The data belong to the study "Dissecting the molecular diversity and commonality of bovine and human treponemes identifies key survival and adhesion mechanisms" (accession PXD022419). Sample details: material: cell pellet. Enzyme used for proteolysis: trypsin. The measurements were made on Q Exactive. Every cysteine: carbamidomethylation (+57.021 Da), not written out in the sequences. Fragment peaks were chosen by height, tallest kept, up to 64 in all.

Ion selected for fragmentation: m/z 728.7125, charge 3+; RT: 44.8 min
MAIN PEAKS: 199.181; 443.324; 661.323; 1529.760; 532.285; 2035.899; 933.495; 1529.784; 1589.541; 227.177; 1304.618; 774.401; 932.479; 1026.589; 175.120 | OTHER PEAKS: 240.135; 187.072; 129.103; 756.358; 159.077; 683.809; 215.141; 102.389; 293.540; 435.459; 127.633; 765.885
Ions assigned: 159.077 = internal-SA, 175.120 = y1, 187.072 = internal-EG, 199.181 = a2, 227.177 = b2, 532.285 = y5, 661.323 = y6, 774.401 = y7, 932.479 = y9, 1304.618 = y12, 1529.760 = y14
Putative peptide: IIEGELPKDEQSALEASAQR (prob. 90%)
Modified residues: none
Chemical formula: C92H154N26O35
Precursor mass error: +4.0 ppm
Matched intensity: 54%
Backbone bonds with an ion: 8 of 19
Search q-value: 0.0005
Protein match: L-lactate dehydrogenase (ldh, A0AA87NS88)
Order not shown by the fragments: E3-L6, P7-K8, D9-Q11, S12-A13, A16-Q19